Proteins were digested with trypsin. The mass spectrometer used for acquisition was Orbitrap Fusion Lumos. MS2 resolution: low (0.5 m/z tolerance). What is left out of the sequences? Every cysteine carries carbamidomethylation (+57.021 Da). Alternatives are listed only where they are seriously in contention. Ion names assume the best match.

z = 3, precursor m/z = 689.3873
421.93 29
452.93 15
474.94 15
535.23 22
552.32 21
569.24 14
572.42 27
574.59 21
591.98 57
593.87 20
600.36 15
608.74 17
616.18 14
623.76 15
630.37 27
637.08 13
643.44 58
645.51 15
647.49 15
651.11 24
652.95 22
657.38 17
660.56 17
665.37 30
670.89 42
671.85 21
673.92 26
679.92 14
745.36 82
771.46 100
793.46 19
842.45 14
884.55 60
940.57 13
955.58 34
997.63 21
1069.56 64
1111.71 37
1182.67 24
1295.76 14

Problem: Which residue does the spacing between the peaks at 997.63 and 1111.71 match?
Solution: Observed difference: 114.08. Matching residue: asparagine (N). Residue mass: 114.04.

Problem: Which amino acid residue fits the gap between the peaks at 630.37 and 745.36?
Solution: A gap of 114.99 fits aspartate (D), residue mass 115.03.

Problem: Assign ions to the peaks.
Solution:
ion	m/z
b7^2+	421.93
b9^2+	535.23
y5	572.42
b10^2+	591.98
b5	630.37
y6	643.44
b6	745.36
y7	771.46
b7	842.45
y8	884.55
b8 or y17^2+	955.58
y9	997.63
b9	1069.56
y10	1111.71
b10	1182.67
b11	1295.76

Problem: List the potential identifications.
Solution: RNPYVDPLNLLQANLLGR (99%)

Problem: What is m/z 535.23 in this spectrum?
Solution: The peak at m/z 535.23 is assigned to b9^2+, which represents the first 9 residues (RNPYVDPLN), charge 2+.

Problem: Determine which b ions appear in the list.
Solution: b5, b6, b7, b9, b10 and b11.

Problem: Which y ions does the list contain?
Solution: y5, y6, y7, y8, y9 and y10.